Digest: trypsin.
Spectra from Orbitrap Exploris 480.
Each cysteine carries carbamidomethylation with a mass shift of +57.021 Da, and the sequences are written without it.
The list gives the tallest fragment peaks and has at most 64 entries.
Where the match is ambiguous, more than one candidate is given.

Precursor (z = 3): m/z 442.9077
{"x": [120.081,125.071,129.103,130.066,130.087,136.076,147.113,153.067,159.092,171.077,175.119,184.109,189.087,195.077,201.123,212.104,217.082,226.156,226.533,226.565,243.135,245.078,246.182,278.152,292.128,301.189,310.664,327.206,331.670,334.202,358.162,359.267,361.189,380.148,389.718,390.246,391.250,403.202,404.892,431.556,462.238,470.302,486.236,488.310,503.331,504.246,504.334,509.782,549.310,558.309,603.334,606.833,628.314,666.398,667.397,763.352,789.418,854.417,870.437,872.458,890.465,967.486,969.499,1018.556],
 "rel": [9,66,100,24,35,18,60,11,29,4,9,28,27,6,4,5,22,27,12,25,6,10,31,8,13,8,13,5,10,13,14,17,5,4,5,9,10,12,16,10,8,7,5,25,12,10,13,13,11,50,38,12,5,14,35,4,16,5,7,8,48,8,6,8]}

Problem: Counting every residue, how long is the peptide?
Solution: The peptide is 11 residues long.

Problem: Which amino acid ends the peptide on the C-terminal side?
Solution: The residue is lysine (K).

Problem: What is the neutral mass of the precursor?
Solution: 1325.701 Da, from (m/z − 1.00728) × 3.

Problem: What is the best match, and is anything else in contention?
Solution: NPPKTWDELVK
ID confidence: 99%

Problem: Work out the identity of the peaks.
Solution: 147.113 -> y1, 246.182 -> y2, 359.267 -> y3, 488.310 -> y4, 603.334 -> y5, 789.418 -> y6, 890.465 -> y7, 1018.556 -> y8, 509.782 -> y8 2+, 558.309 -> y9 2+, 606.833 -> y10 2+, 404.892 -> y10 3+, 212.104 -> b2, 129.103 -> y1-H2O, 130.087 -> y1-NH3, 470.302 -> y4-H2O, 872.458 -> y7-H2O, 549.310 -> y9-H2O 2+, 195.077 -> b2-NH3, 292.128 -> b3-NH3, 184.109 -> a2, 217.082 -> internal DE-CO, 226.156 -> internal PK, 243.135 -> internal EL, 245.078 -> internal DE, 327.206 -> internal PKT, 358.162 -> internal DEL, 628.314 -> internal PKTWD, 159.092 -> imm W